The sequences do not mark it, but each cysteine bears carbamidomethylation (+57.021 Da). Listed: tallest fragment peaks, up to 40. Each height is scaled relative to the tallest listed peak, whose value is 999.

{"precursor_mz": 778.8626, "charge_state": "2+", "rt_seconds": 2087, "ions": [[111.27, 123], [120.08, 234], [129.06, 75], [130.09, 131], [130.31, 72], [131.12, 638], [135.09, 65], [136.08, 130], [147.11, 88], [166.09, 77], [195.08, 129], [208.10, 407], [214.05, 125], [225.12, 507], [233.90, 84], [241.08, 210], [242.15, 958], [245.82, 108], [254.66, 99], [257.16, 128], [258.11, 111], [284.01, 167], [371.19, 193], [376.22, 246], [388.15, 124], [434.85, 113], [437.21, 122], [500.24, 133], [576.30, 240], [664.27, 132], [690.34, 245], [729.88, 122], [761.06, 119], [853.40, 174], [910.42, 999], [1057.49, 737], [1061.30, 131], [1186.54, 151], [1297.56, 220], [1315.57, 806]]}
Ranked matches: {"LQEEFGYNAETQK": "99%"}
PTMs: none
Theoretical neutral mass: 1555.7155 Da
Matched intensity: 66%
Protein: Arfaptin-2 (ARFIP2, P53365)
Precursor neutral mass: 1555.711 Da
Order taken from the database: L1-Q2, A9-E10, T11-Q12
Peaks accounted for:
| m/z | ion |
|---|---|
| 120.08 | imm(F) |
| 130.09 | y1-NH3 |
| 136.08 | imm(Y) |
| 147.11 | y1 |
| 225.12 | b2-NH3 |
| 242.15 | b2 |
| 257.16 | y2-H2O |
| 258.11 | internal QE |
| 371.19 | b3 |
| 376.22 | y3 |
| 500.24 | b4 |
| 576.30 | y5 |
| 690.34 | y6 |
| 853.40 | y7 |
| 910.42 | y8 |
| 1057.49 | y9 |
| 1186.54 | y10 |
| 1297.56 | y11-H2O |
| 1315.57 | y11 |

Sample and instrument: The origin of the sample is Homo sapiens. The experiment used HCD for fragmentation.